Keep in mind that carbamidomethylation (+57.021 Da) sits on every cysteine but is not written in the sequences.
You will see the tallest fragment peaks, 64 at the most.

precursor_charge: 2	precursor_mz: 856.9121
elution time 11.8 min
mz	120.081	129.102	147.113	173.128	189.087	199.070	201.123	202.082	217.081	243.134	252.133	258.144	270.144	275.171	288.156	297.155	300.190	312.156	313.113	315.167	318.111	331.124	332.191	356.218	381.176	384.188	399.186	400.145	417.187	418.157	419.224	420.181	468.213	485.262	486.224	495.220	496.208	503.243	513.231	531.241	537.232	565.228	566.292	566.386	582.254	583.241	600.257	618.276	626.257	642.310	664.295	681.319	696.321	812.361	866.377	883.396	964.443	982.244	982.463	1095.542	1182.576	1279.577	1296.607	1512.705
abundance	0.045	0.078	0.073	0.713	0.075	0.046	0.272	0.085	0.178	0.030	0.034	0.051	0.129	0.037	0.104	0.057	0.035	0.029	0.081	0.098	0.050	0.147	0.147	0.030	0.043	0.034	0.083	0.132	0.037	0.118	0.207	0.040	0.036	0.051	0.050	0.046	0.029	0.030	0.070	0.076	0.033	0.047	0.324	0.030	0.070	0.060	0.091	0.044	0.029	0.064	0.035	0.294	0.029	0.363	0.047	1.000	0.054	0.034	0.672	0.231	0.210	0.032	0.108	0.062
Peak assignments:
147.113  y1
275.171  y2
332.191  y3
419.224  y4
566.292  y5
681.319  y6
812.361  y7
883.396  y8
982.463  y9
1095.542  y10
1182.576  y11
1512.705  y14
201.123  b2
288.156  b3
531.241  b5
618.276  b6
129.102  y1-H2O
258.144  y2-NH3
315.167  y3-NH3
664.295  y6-NH3
866.377  y8-NH3
270.144  b3-H2O
399.186  b4-H2O
513.231  b5-H2O
600.257  b6-H2O
173.128  a2
503.243  a5
189.087  int. SE-CO
199.070  int. SE-H2O
202.082  int. NS
217.081  int. SE
300.190  int. SLV
313.113  int. SEN-H2O
318.111  int. AMD
331.124  int. SEN
418.157  int. SENS
120.081  immonium F
Putative IDs: {"SISENSLVAMDFSGQK": 0.99}
Modifications: none
Molecular formula: C72H117N19O27S
Explained intensity: 83%
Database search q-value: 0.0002
Measured neutral mass: 1711.810 Da
Stretches of unproven order: S1-I2, E4-N5

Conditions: For digestion, trypsin was used. Note that the instrument was Orbitrap Fusion Lumos.